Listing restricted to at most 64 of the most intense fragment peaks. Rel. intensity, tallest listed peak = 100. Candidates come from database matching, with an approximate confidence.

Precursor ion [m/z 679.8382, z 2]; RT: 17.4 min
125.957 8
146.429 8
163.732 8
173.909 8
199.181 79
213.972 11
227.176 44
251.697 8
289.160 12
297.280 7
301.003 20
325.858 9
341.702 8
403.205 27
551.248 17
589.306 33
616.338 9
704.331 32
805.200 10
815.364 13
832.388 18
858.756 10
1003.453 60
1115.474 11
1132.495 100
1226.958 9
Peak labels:
- 289.160: y2+ +NR
- 403.205: y3+ +N
- 589.306: y5+ +SV
- 704.331: y6+ +D
- 832.388: y7+ +Q
- 1003.453: y9+ +GN
- 1132.495: y10+ +E
- 227.176: b2+ +II
- 815.364: y7-NH3+
- 1115.474: y10-NH3+
- 199.181: a2+
Call: IIEGNQDSVNNR
Conf.: confident, 99%
Mods: none | Bond coverage: 7 of 11 | Observed mass: 1357.662 Da | Order taken from the database: G4-N5, S8-V9, N11-R12

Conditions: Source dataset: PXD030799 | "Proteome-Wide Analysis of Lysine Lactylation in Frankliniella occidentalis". Organism: Frankliniella sp. BIOUG14947-G11. Survey of lysine lactylation across the proteome of the western flower thrips, a vector of plant viruses. Whole thrips proteins were digested and lactylated peptides were enriched with an anti-lactyllysine antibody; there are no experimental groups. Proteins were proteolysed with trypsin. Spectra were acquired by HCD fragmentation; the instrument was Q Exactive HF.